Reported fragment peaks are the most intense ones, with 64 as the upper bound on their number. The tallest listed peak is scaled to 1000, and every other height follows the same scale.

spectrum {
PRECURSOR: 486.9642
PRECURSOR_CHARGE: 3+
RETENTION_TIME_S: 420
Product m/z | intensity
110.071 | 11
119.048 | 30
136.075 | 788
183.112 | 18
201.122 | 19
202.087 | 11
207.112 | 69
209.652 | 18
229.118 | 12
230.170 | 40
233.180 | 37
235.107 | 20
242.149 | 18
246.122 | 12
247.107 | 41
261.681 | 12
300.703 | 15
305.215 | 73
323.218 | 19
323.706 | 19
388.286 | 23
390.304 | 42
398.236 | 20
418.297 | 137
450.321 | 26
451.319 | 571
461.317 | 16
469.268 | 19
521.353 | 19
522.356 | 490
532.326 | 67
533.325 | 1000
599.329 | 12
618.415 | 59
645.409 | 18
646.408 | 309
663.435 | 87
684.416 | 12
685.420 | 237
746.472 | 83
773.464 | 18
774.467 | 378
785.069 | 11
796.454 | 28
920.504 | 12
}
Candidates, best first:
1. [+304.2071]-LDLQYAK[+304.2071]	firm, 99%
Mods: a TMTpro tag on the N-terminus and a TMTpro tag on K7; Chemical formula: C55[13C]14H113N11[15N]4O18; Precursor mass error: -2.1 ppm; Share of listed intensity explained: 88%; Bonds covered: 6 of 6; Source protein: Plectin (PLEC, Q15149); Protein positions: 734-740; Measured neutral mass: 1457.871 Da; Order not shown by the fragments: none
Assigned peaks: immonium Y at 136.08, int. DL-CO at 201.12, int. YA-CO at 207.11, int. DL at 229.12, int. YA at 235.11, int. LQ at 242.15, y2++ at 261.68, tag ion at 305.22, a1 at 390.30, b1 at 418.30, y1 at 451.32, y2 at 522.36, b2 at 533.33, a3 at 618.42, b3 at 646.41, y3 at 685.42, a4 at 746.47, b4 at 774.47, y4-NH3 at 796.45, b5-NH3 at 920.50

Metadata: The sample was prepared from Homo sapiens. Conditions of this sample: run type: fraction series; material: spinal cord tissue; extract: high-pH reversed-phase peptide fraction; fraction: 06. Proteins were proteolysed with trypsin. The measurements used Orbitrap Astral as the mass spectrometer and HCD for fragmentation.